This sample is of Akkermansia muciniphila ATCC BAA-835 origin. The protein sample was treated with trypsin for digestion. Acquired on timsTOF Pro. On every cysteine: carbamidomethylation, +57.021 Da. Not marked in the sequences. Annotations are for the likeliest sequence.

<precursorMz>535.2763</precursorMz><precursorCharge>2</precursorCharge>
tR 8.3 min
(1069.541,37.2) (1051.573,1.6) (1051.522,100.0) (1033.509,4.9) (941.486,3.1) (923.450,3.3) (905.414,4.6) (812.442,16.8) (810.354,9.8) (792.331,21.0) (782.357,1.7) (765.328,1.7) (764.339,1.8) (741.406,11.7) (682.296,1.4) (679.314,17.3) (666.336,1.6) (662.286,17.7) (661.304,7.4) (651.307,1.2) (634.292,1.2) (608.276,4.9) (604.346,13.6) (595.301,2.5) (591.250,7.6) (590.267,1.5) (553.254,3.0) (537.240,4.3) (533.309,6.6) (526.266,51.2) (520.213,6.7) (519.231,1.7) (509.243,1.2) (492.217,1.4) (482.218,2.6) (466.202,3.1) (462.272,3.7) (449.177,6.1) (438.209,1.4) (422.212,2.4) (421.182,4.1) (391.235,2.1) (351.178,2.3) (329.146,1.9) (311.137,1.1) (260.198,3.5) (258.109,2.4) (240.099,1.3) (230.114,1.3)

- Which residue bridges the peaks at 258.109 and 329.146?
  A difference of 71.037 is observed; it matches alanine (A), residue mass 71.037.

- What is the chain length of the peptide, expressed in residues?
  10 residues.

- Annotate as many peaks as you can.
  y2 (260.198), y3 (391.235), y4 (462.272), y5 (533.309), y6 (604.346), y7 (741.406), y8 (812.442), y9 (941.486), b2 (258.109), b3 (329.146), b4 (466.202), b5 (537.240), b6 (608.276), b7 (679.314), b8 (810.354), b2-H2O (240.099), b3-H2O (311.137), b4-NH3 (449.177), b5-H2O (519.231), b5-NH3 (520.213), b6-H2O (590.267), b6-NH3 (591.250), b7-H2O (661.304), b7-NH3 (662.286), a2 (230.114), a4 (438.209), a5 (509.243), a8 (782.357), precursor-H2O²⁺ (526.266), precursor (1069.541), int. AHAA (351.178)

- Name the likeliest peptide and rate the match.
  QEAHAAAMIK
Estimated confidence: very high

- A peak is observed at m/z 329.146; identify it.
  m/z 329.146, ion b3, the first 3 residues (QEA), charge 1+.

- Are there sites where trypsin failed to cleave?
  There are none.

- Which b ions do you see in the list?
  b2, b3, b4, b5, b6, b7 and b8.